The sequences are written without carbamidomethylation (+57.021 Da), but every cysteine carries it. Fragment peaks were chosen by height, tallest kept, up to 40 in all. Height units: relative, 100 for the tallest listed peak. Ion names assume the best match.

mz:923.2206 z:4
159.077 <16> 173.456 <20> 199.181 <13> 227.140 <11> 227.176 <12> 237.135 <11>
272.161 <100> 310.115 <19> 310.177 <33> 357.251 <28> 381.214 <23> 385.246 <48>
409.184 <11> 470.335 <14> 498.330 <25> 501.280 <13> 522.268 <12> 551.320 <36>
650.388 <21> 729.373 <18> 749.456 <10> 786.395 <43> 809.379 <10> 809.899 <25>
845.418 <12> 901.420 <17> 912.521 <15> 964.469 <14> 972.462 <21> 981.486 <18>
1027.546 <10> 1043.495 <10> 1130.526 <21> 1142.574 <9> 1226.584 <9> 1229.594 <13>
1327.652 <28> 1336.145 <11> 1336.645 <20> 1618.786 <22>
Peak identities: 310.177 is y2 +YK; 381.214 is y3 +A; 551.320 is y5 +GL; 650.388 is y6 +V; 749.456 is y7 +V; 912.521 is y8 +Y; 1027.546 is y9 +D; 1142.574 is y10 +D; 1327.652 is y12 +GQ; 1618.786 is y15 +PGH; 809.899 is y15++; 845.418 is y16++ +A; 964.469 is y18++ +HT; 1336.145 is y27++; 159.077 is b2 +TG; 272.161 is b3 +L; 385.246 is b4 +I; 498.330 is b5 +I; 357.251 is a4; 470.335 is a5; 199.181 is internal LI-CO; 227.176 is internal LI; 237.135 is internal HV; 310.115 is internal GDH; 409.184 is internal GDHV; 1336.645 is y27++ isotope
Best hit: TGLIILGDHVTADAGTGAVHTAPGHGQDDYVVGLAYK
Certainty: 90%
Competing matches: nothing close
Modified residues: none
Precursor mass error: +1.3 ppm
Explained intensity: 71%
Cleavages seen: 17 of 36
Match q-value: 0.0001
Protein: Isoleucine--tRNA ligase (ileS, Q8RH47)
Taxon: Fusobacterium nucleatum
Precursor neutral mass: 3688.853 Da
Stretches of unproven order: T1-G2, L6-V10, T11-V19, H20-T21, P23-H25, G26-Q27, G33-L34, Y36-K37

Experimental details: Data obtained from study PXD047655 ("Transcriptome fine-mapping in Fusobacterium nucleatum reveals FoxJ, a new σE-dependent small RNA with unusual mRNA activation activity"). Material from Fusobacterium nucleatum subsp. nucleatum ATCC 23726 was analysed. The proteins were cleaved with trypsin. Acquisition details: instrument Orbitrap Fusion, fragmentation HCD.